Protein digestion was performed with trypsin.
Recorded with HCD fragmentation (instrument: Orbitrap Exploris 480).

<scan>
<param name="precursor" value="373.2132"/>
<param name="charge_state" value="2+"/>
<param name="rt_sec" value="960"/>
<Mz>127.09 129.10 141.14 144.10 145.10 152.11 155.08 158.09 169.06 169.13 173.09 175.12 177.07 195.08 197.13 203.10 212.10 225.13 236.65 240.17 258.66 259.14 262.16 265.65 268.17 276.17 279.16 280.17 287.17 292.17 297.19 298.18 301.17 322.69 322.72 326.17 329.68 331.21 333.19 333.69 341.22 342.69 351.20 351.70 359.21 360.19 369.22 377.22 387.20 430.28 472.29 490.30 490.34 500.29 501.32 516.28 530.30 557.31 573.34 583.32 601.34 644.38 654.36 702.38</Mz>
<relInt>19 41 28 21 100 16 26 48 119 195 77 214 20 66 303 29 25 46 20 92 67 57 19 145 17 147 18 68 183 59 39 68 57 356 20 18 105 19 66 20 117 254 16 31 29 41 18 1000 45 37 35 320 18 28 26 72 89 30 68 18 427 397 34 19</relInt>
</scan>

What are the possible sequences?
#1 TAT[Dehydrated]ITTR: strong, 90%

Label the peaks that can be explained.
  377.22 y3
  644.38 y6
  322.69 y6++
  490.30 y4
  197.13 T[Dehydrated]I internal
  175.12 y1
  169.13 T[Dehydrated]I-CO internal
  287.17 y5++
  276.17 y2
  341.22 a4
  145.10 a2
  173.09 b2
  573.34 y5
  280.17 T[Dehydrated]IT-H2O internal
  298.18 T[Dehydrated]IT internal
  259.14 y2-NH3
  158.09 y1-NH3
  360.19 y3-NH3
  472.29 y4-H2O
  203.10 TT internal
  359.21 y3-H2O
  155.08 b2-H2O
  236.65 y4-H2O++
  369.22 b4
  268.17 AT[Dehydrated]I internal
  351.20 b4-H2O

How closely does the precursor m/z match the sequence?
m/z calculated: 373.2138. Resulting error: -1.5 ppm.